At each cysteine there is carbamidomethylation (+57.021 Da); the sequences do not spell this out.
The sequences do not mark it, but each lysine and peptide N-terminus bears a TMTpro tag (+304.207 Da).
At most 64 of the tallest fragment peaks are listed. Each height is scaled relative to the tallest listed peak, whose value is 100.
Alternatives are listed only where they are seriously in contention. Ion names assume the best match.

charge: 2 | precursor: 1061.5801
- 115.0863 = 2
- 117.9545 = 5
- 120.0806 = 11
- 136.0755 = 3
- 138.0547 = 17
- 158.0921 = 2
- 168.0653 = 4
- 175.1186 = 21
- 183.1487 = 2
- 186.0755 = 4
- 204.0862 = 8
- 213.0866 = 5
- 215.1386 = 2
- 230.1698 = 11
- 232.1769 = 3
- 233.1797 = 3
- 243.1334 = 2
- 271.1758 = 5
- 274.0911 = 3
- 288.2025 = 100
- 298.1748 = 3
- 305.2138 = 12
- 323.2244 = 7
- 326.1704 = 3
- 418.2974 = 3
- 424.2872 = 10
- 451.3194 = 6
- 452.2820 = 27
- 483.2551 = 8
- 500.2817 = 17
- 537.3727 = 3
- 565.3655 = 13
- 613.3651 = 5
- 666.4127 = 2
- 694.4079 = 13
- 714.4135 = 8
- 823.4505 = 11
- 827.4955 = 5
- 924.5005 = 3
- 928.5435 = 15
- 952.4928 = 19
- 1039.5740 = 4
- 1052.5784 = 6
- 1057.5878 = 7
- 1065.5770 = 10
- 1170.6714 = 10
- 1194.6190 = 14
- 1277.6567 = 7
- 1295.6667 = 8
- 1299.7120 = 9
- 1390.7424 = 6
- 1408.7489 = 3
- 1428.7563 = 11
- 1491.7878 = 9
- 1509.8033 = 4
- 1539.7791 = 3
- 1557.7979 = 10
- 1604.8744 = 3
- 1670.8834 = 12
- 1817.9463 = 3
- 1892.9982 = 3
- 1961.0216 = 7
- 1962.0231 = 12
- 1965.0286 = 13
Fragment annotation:
- 175.1186: y1
- 288.2025: y2
- 500.2817: y4
- 613.3651: y5
- 714.4135: y6
- 827.4955: y7
- 928.5435: y8
- 1057.5878: y9
- 1170.6714: y10
- 1299.7120: y11
- 1428.7563: y12
- 1557.7979: y13
- 1670.8834: y14
- 452.2820: b1
- 565.3655: b2
- 694.4079: b3
- 823.4505: b4
- 952.4928: b5
- 1065.5770: b6
- 1194.6190: b7
- 1295.6667: b8
- 1408.7489: b9
- 1509.8033: b10
- 158.0921: y1-NH3
- 271.1758: y2-NH3
- 483.2551: y4-NH3
- 1039.5740: y9-H2O
- 1539.7791: y13-H2O
- 1277.6567: b8-H2O
- 1390.7424: b9-H2O
- 1491.7878: b10-H2O
- 1604.8744: b11-H2O
- 1817.9463: b13-NH3
- 424.2872: a1
- 537.3727: a2
- 666.4127: a3
- 924.5005: a5
- 1052.5784: parent-H2O²⁺
- 213.0866: internal PD
- 215.1386: internal TI
- 243.1334: internal LE
- 326.1704: internal IPD
- 120.0806: imm F
- 305.2138: intact tag
Suggested sequence: FLEQ[Deamidated]ELETITIPDLR
Estimated confidence: very high, 99%
Mods: deamidation on Q4 | Calculated monoisotopic mass: 2121.1530 Da | Precursor mass error: -3.5 ppm | Species: Homo sapiens | Observed mass: 2121.146 Da

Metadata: Species sampled: Homo sapiens. Peptides were generated by digestion with trypsin. Spectra were acquired by HCD fragmentation; the instrument was Orbitrap Exploris 480.